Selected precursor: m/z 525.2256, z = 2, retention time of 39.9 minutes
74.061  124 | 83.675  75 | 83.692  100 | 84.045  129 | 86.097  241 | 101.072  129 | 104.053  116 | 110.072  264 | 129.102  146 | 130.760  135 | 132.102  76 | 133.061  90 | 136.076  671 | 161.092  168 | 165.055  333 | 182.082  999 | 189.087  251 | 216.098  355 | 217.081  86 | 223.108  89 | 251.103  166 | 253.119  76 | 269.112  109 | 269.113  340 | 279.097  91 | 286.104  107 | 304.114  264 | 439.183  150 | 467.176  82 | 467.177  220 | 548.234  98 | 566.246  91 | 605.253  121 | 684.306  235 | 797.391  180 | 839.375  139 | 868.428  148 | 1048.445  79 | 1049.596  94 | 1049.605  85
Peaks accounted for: y1+ at 182.082, y2+ at 269.113, b2+ at 189.087, b3+ at 304.114, b4+ at 467.177, b5+ at 566.246, y2-H2O+ at 251.103, b3-H2O+ at 286.104, b5-H2O+ at 548.234, a1+ at 74.061, a2+ at 161.092, a4+ at 439.183, internal SQ at 216.098, internal DY at 279.097, immonium Q-NH3 at 84.045, immonium Q at 101.072, immonium Y at 136.076
Possible sequences:
1. TSDYVSQSY, very strong
Monoisotopic mass: 1048.4349 Da
Precursor error: +1.6 ppm
Intensity explained: 58%
Bond coverage: 6 of 8
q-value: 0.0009
Source protein: Ubiquitin carboxyl-terminal hydrolase 47 (USP47, Q96K76)
Residues: 166-174
Observed mass: 1048.437 Da
Order not shown by the fragments: T1-S2, S6-Q7

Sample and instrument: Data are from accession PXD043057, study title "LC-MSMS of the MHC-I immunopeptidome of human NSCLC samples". Organism: Homo sapiens. Experimental condition: material: lung tumor tissue; clinical group: non-small cell lung carcinoma; extract: MHC class I immunoprecipitation (W6/32), eluted peptides. Note that the peptides were measured with no protease digestion. The instrument was orbitrap.